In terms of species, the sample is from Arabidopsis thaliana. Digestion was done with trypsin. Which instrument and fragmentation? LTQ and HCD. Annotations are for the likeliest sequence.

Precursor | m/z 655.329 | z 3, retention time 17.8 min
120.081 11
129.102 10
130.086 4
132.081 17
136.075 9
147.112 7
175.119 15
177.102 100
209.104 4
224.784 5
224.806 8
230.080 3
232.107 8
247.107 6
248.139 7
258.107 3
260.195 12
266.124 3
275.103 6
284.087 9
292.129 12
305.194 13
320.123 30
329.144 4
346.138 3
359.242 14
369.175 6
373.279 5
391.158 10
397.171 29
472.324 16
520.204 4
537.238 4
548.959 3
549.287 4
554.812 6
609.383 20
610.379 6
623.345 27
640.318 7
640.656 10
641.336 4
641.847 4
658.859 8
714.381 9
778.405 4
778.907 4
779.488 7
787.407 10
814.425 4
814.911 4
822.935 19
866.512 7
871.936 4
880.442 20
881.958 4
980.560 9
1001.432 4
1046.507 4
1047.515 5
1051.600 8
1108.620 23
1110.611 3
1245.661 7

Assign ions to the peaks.
175.119 -> y1; 359.242 -> y3; 472.324 -> y4; 609.383 -> y5; 305.194 -> y5^2+; 779.488 -> y7; 866.512 -> y8; 980.560 -> y9; 1051.600 -> y10; 1108.620 -> y11; 554.812 -> y11^2+; 1245.661 -> y12; 623.345 -> y12^2+; 658.859 -> y13^2+; 787.407 -> y15^2+; 822.935 -> y16^2+; 548.959 -> y16^3+; 880.442 -> y17^2+; 320.123 -> b2; 391.158 -> b3; 520.204 -> b4; 714.381 -> y14-17^2+; 778.405 -> y15-18^2+; 778.907 -> y15-17^2+; 814.425 -> y16-17^2+; 871.936 -> y17-17^2+; 177.102 -> a1; 292.129 -> a2; 209.104 -> internal-AH; 258.107 -> internal-EQ; 266.124 -> internal-AHG; 329.144 -> internal-AEQ; 120.081 -> imm(F)

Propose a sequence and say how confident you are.
[+57.0215]-FDAEQAHGANSGIHIALR
Estimated confidence: 0.85
Runners-up: nothing close